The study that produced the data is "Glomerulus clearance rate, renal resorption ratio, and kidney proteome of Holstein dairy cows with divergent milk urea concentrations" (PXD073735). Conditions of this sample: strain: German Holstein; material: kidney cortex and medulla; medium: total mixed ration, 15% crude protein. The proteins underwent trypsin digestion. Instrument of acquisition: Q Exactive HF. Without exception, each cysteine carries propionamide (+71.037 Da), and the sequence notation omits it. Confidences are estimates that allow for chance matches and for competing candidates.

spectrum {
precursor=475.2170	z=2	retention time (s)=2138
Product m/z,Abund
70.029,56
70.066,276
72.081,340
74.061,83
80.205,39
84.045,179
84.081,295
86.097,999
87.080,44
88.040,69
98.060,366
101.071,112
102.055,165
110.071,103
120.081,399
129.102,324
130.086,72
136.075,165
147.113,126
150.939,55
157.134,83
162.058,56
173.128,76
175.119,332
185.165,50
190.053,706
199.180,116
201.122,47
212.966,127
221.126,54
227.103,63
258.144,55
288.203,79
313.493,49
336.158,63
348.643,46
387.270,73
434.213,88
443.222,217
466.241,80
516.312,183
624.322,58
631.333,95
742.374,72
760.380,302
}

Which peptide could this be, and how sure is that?
(ac)-M(ox)EDEVIR
Conf.: high, 99%
Other candidates: none

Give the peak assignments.
72.081 imm. V | 84.045 imm. E-H2O | 86.097 imm. L/I | 88.040 imm. D | 102.055 imm. E | 162.058 a1 | 175.119 y1 | 190.053 b1 | 288.203 y2 | 387.270 y3 | 516.312 y4 | 631.333 y5 | 742.374 y6-H2O | 760.380 y6